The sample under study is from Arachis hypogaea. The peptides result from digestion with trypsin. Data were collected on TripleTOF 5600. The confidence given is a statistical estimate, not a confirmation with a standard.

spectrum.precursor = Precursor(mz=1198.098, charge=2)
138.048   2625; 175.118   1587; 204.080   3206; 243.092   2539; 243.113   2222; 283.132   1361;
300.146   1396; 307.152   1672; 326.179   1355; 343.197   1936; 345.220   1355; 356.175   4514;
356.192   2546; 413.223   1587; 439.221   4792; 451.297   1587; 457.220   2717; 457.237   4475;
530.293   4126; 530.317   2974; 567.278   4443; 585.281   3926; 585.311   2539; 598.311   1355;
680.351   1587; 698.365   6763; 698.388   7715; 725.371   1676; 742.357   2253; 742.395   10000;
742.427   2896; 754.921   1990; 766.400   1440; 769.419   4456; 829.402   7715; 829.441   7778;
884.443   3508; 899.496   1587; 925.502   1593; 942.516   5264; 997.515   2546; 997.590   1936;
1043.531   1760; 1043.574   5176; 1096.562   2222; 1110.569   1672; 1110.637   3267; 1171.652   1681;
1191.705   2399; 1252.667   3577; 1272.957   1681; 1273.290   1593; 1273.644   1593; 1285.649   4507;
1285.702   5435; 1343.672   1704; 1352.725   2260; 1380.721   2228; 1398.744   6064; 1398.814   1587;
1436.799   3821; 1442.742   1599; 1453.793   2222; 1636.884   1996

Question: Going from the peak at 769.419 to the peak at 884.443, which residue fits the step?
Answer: The match is aspartate (D): gap 115.024, residue mass 115.027.

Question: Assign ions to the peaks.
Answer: 742.395 (y(7)); 829.402 (y(8)); 698.365 (b(6)); 1398.744 (y(13)); 942.516 (y(9)); 439.221 (b(4)-H2O); 356.175 (b(3)); 1285.649 (y(12)); 457.237 (b(4)); 769.419 (b(7)); 567.278 (b(5)-H2O); 585.281 (b(5)); 884.443 (b(8)); 356.192 (LNQ internal); 997.515 (b(9)); 1352.725 (b(12)); 1380.721 (y(13)-H2O); 343.197 (LTQ internal); 1043.531 (y(10)); 725.371 (y(7)-NH3); 175.118 (y(1)); 680.351 (b(6)-H2O); 345.220 (y(3))

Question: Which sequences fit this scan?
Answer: [Acetyl]-AELTQIADLLNQTLSPDANAVR
Confidence: 99%

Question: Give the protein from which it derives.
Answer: Importin N-terminal domain-containing protein (Ahy_B03g065670, A0A445A258), residues 2 to 23; it is shared, with other genes numbering 1.

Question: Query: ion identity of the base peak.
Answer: m/z 742.395 = y(7); the last 7 residues (PDANAVR), charge 1+.

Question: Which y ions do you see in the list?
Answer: y1, y3, y7, y8, y9, y10, y12 and y13.